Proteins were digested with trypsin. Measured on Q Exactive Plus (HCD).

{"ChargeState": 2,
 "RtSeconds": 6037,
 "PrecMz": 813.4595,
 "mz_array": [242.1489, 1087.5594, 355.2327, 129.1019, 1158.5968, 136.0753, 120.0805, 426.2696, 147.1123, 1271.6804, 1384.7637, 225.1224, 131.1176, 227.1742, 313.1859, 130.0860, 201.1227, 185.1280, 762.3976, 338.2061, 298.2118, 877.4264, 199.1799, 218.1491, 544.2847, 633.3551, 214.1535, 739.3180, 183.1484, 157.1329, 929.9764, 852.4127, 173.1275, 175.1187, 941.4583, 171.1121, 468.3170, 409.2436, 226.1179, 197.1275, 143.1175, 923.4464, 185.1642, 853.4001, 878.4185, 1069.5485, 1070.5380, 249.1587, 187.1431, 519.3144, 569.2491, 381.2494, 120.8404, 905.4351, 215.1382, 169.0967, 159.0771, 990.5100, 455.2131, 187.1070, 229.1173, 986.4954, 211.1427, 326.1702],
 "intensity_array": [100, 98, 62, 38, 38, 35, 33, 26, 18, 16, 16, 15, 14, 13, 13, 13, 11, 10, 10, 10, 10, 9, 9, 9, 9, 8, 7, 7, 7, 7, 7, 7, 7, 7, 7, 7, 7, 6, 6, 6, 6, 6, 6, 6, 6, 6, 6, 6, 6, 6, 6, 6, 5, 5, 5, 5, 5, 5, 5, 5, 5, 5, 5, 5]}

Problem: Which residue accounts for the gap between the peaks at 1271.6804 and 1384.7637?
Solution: Measured gap 113.0833 versus residue mass 113.0841: a match to leucine or isoleucine (L/I).

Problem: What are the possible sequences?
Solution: IQLLAPLNDESTIAK
Est. probability: 99%

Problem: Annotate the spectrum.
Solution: y1-H2O 129.1019; y1-NH3 130.0860; y1 147.1123; internal-LA-CO 157.1329; internal-AP 169.0967; internal-PL-CO 183.1484; internal-LA 185.1280; internal-TI-CO 187.1431; internal-TI-H2O 197.1275; internal-LL-CO 199.1799; y2-NH3 201.1227; internal-PL 211.1427; a2 214.1535; internal-TI 215.1382; y2 218.1491; b2-NH3 225.1224; internal-LL 227.1742; b2 242.1489; internal-LLA 298.2118; b3-NH3 338.2061; b3 355.2327; internal-QLLA 426.2696; b4 468.3170; y5 519.3144; y10²⁺ 544.2847; y8 877.4264; y9 990.5100; y10-H2O 1069.5485; y10-NH3 1070.5380; y10 1087.5594; y11 1158.5968; y12 1271.6804; y13 1384.7637

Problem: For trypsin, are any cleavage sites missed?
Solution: Missed sites: 0.

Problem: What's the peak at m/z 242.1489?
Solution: m/z 242.1489 corresponds to b2, i.e. the first 2 residues (IQ), charge 1+.

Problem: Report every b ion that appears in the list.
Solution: b2, b3 and b4.

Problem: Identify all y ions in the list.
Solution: y1, y2, y5, y8, y9, y10, y11, y12 and y13.